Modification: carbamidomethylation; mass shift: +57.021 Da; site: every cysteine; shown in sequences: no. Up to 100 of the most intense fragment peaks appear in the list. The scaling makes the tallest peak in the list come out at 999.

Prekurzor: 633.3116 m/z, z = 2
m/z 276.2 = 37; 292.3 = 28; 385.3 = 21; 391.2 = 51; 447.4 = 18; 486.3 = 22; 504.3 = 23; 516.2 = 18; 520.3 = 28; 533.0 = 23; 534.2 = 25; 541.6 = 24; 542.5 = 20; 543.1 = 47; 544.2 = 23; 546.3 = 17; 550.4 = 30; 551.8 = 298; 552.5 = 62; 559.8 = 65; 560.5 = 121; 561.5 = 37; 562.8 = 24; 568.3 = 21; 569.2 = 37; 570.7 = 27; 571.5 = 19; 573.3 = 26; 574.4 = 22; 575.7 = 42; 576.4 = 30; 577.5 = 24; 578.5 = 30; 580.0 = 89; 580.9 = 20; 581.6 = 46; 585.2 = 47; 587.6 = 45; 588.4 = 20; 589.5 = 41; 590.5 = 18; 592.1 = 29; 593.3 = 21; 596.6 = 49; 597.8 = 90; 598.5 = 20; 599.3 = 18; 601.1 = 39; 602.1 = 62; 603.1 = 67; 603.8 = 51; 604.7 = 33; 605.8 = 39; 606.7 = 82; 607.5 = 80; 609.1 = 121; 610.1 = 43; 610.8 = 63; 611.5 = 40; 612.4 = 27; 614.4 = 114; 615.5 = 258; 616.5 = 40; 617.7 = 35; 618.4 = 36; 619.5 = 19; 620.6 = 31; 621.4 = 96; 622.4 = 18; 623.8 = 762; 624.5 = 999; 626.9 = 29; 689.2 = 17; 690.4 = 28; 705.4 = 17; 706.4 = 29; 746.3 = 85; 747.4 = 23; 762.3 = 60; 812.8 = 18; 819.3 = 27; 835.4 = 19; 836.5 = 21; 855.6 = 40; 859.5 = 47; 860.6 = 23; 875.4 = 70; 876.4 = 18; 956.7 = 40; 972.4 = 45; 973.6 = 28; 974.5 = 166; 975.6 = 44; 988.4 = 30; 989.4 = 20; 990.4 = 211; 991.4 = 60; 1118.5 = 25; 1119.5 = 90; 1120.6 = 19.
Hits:
* EM(ox)AVP(ox)DSLLMK: 0.40
* EM(ox)AVPDSLLM(ox)K: 0.20
* QQQM(ox)KSKDEK: 0.15
Peak annotations (best match): y3 391.2; y4 504.3; y5-H2O 573.3; p-H2O 2+ 624.5; y6 706.4; b7 762.3; b8 875.4; b8 iso1 876.4; y10-H2O 1118.5; b10 1119.5; b10 iso1 1120.6

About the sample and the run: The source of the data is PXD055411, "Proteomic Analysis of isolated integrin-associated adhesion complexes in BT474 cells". Source species: Homo sapiens. Instrument = LTQ FT. Fragment masses are of low resolution, good to about 0.5 m/z.